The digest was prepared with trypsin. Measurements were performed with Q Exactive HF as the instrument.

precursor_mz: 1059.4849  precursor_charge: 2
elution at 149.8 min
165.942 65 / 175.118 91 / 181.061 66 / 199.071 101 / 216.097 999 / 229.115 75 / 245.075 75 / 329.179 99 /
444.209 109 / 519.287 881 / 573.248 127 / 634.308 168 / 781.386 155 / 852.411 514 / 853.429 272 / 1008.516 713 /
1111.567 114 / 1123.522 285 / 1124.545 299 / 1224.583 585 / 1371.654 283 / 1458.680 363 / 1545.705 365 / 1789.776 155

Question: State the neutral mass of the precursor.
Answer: 2116.955 Da; that is (m/z − 1.00728) times 2.

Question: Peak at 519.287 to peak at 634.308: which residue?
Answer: gap=115.021; residue=aspartate (D); residue mass=115.027

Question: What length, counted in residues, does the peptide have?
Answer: 20 residues in total.

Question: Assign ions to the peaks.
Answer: 175.12 [y1] | 519.29 [y5] | 634.31 [y6] | 781.39 [y7] | 852.41 [y8] | 1008.52 [y10] | 1123.52 [y11] | 1224.58 [y12] | 1371.65 [y13] | 1458.68 [y14] | 1545.71 [y15] | 1789.78 [y17] | 216.10 [b2] | 329.18 [b3] | 444.21 [b4] | 573.25 [b5] | 199.07 [b2-NH3] | 229.12 [internal ID] | 245.08 [internal DE]

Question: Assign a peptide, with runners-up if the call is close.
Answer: SQIDESSFTDGVAFDGSSIR (confidence 99%)

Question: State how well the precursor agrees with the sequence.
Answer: A theoretical m/z of 1059.4847 puts the error at +0.2 ppm.